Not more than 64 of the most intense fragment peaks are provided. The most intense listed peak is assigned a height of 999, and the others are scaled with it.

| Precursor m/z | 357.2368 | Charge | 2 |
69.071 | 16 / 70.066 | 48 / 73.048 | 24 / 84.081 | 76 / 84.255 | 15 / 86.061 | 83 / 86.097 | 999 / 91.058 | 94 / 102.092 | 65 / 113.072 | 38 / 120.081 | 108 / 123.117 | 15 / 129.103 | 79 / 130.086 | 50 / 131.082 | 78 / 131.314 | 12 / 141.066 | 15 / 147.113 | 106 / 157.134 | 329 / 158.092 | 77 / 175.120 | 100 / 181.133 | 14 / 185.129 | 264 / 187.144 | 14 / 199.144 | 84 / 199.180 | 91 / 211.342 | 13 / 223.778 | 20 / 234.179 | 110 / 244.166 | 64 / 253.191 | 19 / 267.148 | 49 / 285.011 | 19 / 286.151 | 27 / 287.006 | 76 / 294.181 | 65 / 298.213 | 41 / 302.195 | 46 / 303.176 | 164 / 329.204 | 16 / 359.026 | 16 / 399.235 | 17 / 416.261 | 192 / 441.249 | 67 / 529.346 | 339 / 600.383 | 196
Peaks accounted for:
86.10  imm(L/I)
157.13  a(2)
158.09  y(1)-17
175.12  y(1)
185.13  b(2)
286.15  y(3)-17
298.21  b(3)
303.18  y(3)
399.24  y(4)-17
416.26  y(4)
529.35  y(5)
600.38  y(6)
Rank 1: IALIGAR
Confidence: 99%
Could also be: nothing close
Mods: none | Mass error: -0.7 ppm | Protein: Semialdehyde dehydrogenase NAD-binding domain-containing protein (BJF96_g8554, A0A2J8DS26) | Organism: Verticillium dahliae | Precursor neutral mass: 712.459 Da

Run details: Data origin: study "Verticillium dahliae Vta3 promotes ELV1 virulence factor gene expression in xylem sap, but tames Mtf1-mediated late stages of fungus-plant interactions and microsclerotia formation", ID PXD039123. Source organism: Verticillium dahliae JR2. The sample: strain: JR2; material: mycelium; medium: potato dextrose medium; time: 5 days growth; extract: GFP-Trap pull-down eluate. Protein cleavage by trypsin. These spectra were measured on Q Exactive HF. Peaks come from MaxQuant's processed lists, in which most multiply charged fragments are given as 1+.